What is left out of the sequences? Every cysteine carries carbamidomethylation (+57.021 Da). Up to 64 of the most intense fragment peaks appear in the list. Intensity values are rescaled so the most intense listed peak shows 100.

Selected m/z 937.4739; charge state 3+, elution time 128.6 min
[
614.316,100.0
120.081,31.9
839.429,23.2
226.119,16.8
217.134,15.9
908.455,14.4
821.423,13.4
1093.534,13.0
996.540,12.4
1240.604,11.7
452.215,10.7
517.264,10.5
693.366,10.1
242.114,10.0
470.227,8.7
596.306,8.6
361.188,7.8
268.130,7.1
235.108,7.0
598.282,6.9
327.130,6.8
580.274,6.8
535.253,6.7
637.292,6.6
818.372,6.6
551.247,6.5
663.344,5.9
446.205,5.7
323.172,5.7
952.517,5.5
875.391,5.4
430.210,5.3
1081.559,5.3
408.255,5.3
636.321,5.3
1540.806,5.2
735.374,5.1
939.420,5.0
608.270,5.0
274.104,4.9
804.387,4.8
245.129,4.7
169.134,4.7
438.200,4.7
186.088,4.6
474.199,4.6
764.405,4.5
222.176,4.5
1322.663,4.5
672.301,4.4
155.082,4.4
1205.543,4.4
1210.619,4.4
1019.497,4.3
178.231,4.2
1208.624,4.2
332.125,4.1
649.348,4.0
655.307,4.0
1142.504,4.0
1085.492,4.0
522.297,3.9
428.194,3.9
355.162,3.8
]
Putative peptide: SGPFGQIFR[Label:13C(6)]PDNFVFGQSGAGNNWAK[Label:13C(6)]
Est. probability: 0.55
Observed mass: 2809.400 Da
Peaks accounted for: 908.455 (y25³⁺) | 242.114 (b3 +SGP) | 446.205 (b5 +FG) | 996.540 (b9) | 1208.624 (b11 +PD) | 1322.663 (b12 +N) | 735.374 (b13²⁺ +F) | 428.194 (b5-H2O) | 596.306 (b11-NH3²⁺) | 120.081 (F immonium)

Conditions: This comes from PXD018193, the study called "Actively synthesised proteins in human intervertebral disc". Source species: Homo sapiens. Sample conditions: material: annulus fibrosus; clinical group: adolescent idiopathic scoliosis (young, non-degenerated); treatment: ex vivo explant culture with heavy arginine and lysine in hypoxia (1% oxygen); time: 7 days; medium: arginine- and lysine-free alpha-MEM with 10% dialysed FBS, Arg6 and Lys4. For digestion, trypsin was used. Mass spectrometer Orbitrap Fusion Lumos, fragmentation HCD.